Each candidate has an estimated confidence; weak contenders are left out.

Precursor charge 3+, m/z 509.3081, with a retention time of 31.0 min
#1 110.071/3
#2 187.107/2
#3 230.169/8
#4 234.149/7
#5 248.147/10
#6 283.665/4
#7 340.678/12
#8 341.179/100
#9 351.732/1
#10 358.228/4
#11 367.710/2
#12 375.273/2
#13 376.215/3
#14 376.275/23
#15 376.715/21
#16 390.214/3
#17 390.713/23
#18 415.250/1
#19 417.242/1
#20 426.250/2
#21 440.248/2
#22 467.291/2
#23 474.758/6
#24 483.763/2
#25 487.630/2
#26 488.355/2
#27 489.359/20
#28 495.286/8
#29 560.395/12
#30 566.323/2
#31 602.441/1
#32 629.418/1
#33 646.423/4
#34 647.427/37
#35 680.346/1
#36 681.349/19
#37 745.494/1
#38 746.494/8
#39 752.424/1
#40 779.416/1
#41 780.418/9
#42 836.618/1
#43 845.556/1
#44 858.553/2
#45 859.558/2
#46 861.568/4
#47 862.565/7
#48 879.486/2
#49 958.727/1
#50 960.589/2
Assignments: immonium H at 110.071, internal VS at 187.107, whole tag at 230.169, b_2 2+ at 248.147, b_3 2+ at 283.665, b_4 2+ at 341.179, b_1 at 358.228, y_1 at 376.275, b_5 2+ at 390.713, b_6 2+ at 440.248, a_2 at 467.291, b_7-H2O 2+ at 474.758, b_7 2+ at 483.763, y_2 at 489.359, b_2 at 495.286, y_3 at 560.395, b_3 at 566.323, y_4-H2O at 629.418, y_4 at 647.427, b_4 at 681.349, y_5 at 746.494, a_5 at 752.424, b_5 at 780.418, y_6 at 845.556, b_6 at 879.486, y_7 at 960.589
Call: (tmt)-QHADVVSAIK(tmt)
Est. probability: 99%
PTMs: a TMT 6/10/11-plex tag on the N-terminus and a TMT 6/10/11-plex tag on K10
Precursor error: -0.3 ppm
Matched intensity: 78%
Backbone bonds with an ion: 9 of 9
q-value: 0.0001
Protein: Na(+)/H(+) exchange regulatory cofactor NHE-RF (SLC9A3R1, A0ABI8AF27)
Observed mass: 1524.902 Da
Stretches of unproven order: none

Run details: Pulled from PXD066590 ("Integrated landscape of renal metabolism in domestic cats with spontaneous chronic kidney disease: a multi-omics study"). Taxonomy: Felis catus. Recorded for this sample: material: kidney medulla. Digestion enzyme: trypsin. Data were collected on Orbitrap Fusion Lumos.